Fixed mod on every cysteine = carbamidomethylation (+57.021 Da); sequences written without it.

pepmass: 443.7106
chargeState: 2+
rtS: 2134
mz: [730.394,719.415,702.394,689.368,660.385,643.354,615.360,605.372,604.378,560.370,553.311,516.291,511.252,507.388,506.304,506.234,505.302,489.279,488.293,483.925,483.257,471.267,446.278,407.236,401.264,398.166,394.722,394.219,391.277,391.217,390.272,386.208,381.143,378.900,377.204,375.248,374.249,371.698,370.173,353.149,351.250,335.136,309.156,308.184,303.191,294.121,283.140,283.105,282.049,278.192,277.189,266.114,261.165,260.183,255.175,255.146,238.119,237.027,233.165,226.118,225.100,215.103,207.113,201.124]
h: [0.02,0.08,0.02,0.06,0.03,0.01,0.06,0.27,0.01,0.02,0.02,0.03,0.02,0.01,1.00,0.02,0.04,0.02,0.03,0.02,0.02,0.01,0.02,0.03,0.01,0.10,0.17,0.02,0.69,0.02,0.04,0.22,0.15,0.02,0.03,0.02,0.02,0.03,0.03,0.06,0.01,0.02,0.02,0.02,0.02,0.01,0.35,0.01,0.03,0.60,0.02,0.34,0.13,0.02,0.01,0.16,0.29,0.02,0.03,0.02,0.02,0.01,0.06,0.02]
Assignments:
y4: 506.304
y3: 391.277
y2: 278.192
b3-H3PO4: 283.140
y5: 605.372
prec-H3PO4++: 394.722
y2-NH3: 261.165
b4-H3PO4: 398.166
y6: 719.415
y4-H2O: 488.293
b2: 282.049
y2-H2O: 260.183
y5++: 303.191
y4-NH3: 489.279
y3-NH3: 374.249
y6-NH3: 702.394
b5-H3PO4: 511.252
int. VD: 215.103
Best match: S[+79.9663]NVDIPR[+6.0201] - almost certain, 99%
Monoisotopic mass: 885.4053 Da
Intensity explained: 62%
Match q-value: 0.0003
Protein: Membrane-associated phosphatidylinositol transfer protein 2 (PITPNM2, Q9BZ72)
Species: Homo sapiens
Measured neutral mass: 885.407 Da

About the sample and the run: The sample under study is from Homo sapiens. The sample: strain: Jurkat (CD22BBz CAR clone) co-incubated with NALM6; material: cells; time: 15 min co-incubation; extract: phosphopeptides (TiO2 and Fe-NTA enrichment); fraction: high pH fraction 6. For digestion, trypsin was used. For these measurements the instrument was Q Exactive HF-X and fragmentation was done by HCD.